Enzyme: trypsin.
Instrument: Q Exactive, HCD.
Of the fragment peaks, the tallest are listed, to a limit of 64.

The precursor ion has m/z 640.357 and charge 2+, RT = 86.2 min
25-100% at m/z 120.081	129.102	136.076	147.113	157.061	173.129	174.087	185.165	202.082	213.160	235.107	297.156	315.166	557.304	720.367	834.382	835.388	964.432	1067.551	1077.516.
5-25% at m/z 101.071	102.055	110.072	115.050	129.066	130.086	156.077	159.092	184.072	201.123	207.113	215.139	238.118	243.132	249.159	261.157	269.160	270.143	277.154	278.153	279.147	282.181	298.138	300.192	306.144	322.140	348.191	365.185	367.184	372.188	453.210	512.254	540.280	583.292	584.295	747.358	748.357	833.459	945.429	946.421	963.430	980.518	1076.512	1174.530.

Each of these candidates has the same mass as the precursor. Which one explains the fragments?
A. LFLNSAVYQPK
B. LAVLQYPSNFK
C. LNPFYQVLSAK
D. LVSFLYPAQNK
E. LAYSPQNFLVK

LVSFLYPAQNK, listed as D. Count the b and y ions that match: 2 for A, 1 for B, 1 for C, 9 for D and 2 for E.

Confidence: 0.99
Assignments:
101.071 → imm(Q)
120.081 → imm(F)
129.102 → y1-H2O+
130.086 → y1-NH3+
136.076 → imm(Y)
147.113 → y1+
185.165 → a2+
213.160 → b2+
261.157 → y2+
282.181 → b3-H2O+
297.156 → internal PAQ
300.192 → b3+
348.191 → internal SFL
372.188 → y3-NH3+
540.280 → y5-NH3+
557.304 → y5+
720.367 → y6+
833.459 → y7+
980.518 → y8+
1067.551 → y9+